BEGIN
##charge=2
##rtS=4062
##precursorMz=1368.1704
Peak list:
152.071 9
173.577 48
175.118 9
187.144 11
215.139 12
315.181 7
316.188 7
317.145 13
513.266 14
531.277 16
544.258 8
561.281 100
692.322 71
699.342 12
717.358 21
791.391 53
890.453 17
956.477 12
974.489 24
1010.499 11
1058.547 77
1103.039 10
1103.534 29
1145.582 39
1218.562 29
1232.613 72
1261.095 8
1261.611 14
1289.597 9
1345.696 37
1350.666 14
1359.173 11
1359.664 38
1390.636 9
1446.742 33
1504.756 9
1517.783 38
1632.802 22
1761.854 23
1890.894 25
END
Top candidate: TITSQWKEEDATLSSPAVVMPTMGR - 99%
Chemical formula: C117H191N31O40S2; Calculated mass: 2734.3306 Da; Share of listed intensity explained: 91%; Cleavages seen: 18 of 24; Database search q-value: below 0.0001; From protein: Methylmalonate-semialdehyde/malonate-semialdehyde dehydrogenase [acylating], mitochondrial (Aldh6a1, Q9EQ20); Neutral mass: 2734.326 Da; Order not shown by the fragments: T1-I2, S4-Q5, P16-A17, P21-G24
Fragment matches: 175.118 is y1 | 187.144 is a2 | 215.139 is b2 | 315.181 is internal-WK | 316.188 is b3 | 317.145 is internal-TSQ | 513.266 is b5-18 | 531.277 is b5 | 544.258 is y5-17 | 561.281 is y5 | 692.322 is y6 | 699.342 is b6-18 | 717.358 is b6 | 791.391 is y7 | 890.453 is y8 | 956.477 is b8-18 | 974.489 is b8 | 1058.547 is y10 | 1103.039 is y20^2+ | 1103.534 is b9 | 1145.582 is y11 | 1218.562 is b10 | 1232.613 is y12 | 1261.095 is y23^2+ | 1261.611 is a11 | 1289.597 is b11 | 1345.696 is y13 | 1359.173 is precursor-18^2+ | 1359.664 is precursor-17^2+ | 1390.636 is b12 | 1446.742 is y14 | 1517.783 is y15 | 1632.802 is y16 | 1761.854 is y17 | 1890.894 is y18

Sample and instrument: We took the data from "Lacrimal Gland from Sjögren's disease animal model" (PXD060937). Organism(s): Mus musculus. Conditions of this sample: material: lacrimal gland; strain: BALB/c; health: healthy control; time: 38 weeks of age; extract: urea lysate, S-Trap tryptic digest. The protease here was trypsin. Run on Orbitrap Fusion ETD, fragmented with HCD.